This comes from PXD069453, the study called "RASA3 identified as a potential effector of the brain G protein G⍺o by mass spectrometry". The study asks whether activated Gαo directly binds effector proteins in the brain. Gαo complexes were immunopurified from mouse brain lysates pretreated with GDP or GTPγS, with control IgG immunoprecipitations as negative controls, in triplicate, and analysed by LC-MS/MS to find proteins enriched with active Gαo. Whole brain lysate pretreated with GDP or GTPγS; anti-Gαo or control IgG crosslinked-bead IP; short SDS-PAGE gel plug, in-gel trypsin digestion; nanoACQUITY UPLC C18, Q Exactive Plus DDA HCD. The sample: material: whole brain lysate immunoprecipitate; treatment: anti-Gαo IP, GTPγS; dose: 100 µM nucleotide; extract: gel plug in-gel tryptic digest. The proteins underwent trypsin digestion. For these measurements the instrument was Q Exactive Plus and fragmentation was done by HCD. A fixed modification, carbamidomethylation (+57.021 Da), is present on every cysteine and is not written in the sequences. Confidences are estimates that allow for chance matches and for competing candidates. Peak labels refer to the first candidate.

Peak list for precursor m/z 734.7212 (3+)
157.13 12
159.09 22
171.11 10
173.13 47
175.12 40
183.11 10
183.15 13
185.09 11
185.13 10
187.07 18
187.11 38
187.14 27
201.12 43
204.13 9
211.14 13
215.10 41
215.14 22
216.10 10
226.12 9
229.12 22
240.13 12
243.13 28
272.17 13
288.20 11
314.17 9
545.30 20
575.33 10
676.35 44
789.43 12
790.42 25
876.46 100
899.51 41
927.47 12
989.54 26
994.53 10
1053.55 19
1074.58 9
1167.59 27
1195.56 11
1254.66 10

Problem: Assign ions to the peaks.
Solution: 175.12 [y1] | 288.20 [y2] | 545.30 [y4] | 676.35 [y5] | 789.43 [y6] | 876.46 [y7] | 989.54 [y8] | 994.53 [y18²⁺] | 215.10 [b2] | 314.17 [b3] | 927.47 [b9] | 187.11 [a2] | 171.11 [internal VA] | 173.13 [internal LS-CO] | 183.11 [internal LS-H2O] | 187.07 [internal GE] | 187.14 [internal TL-CO] | 201.12 [internal LS] | 215.14 [internal TL] | 229.12 [internal VE]

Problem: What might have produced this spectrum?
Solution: DVVEKGEVAGQTLSLMEQLR (0.99)